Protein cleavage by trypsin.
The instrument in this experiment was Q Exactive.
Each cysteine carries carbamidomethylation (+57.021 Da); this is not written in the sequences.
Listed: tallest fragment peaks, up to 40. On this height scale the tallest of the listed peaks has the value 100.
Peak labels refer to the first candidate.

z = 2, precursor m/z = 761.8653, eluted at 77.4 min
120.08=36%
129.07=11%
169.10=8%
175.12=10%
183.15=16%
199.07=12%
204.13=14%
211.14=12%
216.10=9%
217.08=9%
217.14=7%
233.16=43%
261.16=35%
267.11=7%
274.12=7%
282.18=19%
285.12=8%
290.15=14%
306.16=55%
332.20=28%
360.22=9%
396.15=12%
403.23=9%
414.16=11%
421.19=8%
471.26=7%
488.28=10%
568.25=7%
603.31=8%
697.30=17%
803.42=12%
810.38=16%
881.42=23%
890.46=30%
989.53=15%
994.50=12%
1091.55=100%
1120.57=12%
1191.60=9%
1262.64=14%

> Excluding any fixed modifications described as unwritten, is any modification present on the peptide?
Modifications to report: none.

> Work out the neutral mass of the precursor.
Computed: 1521.716 Da. Method: (m/z − 1.00728) × 2.

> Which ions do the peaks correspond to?
m/z 175.12: y1
m/z 306.16: y2
m/z 421.19: y3
m/z 568.25: y4
m/z 697.30: y5
m/z 810.38: y6
m/z 881.42: y7
m/z 994.50: y8
m/z 1091.55: y9
m/z 129.07: b2
m/z 216.10: b3
m/z 285.12: b4-H2O
m/z 414.16: b5-H2O
m/z 183.15: PL-CO internal
m/z 199.07: SE-H2O internal
m/z 211.14: PL internal
m/z 217.08: SE internal
m/z 282.18: PLA internal
m/z 120.08: imm. F

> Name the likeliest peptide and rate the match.
AGSSEPLAIEFDMR
Confidence: 99%
Other possibilities: n/a
Probably mixed in: IFAAMVSSLDQGVGK, 2+, precursor 761.90. Ions: y2 204.13, b2 261.16, b3 332.20, y4 360.22, b4 403.23, y5 488.28, y6 603.31, y8 803.42, y9 890.46, y10 989.53, y11 1120.57, y12 1191.60, y13 1262.64